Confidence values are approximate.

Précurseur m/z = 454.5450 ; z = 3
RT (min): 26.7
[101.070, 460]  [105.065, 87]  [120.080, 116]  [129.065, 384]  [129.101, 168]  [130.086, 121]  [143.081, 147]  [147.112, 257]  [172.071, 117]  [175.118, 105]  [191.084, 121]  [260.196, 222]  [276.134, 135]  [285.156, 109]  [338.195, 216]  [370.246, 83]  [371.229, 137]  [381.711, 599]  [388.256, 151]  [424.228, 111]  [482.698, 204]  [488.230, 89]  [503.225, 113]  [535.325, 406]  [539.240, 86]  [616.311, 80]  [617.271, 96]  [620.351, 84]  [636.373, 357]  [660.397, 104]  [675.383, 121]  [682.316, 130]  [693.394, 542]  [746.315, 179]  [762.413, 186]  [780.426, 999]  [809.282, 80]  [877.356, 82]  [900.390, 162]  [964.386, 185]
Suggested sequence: NGLISMEEGHM[Oxidation]K
ID confidence: high, 99%
Elemental formula: C55H92N16O20S2; Calculated monoisotopic mass: 1360.6115 Da; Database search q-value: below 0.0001; Protein: Nuclear factor NF7 (TGME49_248810, S8ES02); Residues: 409-420; Order not fixed by the main ion series: N1-G2, G9-M11
Marked peaks:
  129.101 y1-H2O
  130.086 y1-NH3
  147.112 y1
  172.071 b2
  285.156 b3
  424.228 y4-CH4SO
  482.698 y8^2
  488.230 y4
  539.240 y9^2
  616.311 b6
  617.271 y5
  682.316 y6-CH4SO
  746.315 y6
  877.356 y7
  900.390 y8-CH4SO
  964.386 y8

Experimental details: Source organism: Toxoplasma gondii ME49. Sample details: strain: ME49; extract: in-gel tryptic digest. Proteolysis was carried out with trypsin. The spectra were recorded on Orbitrap Eclipse.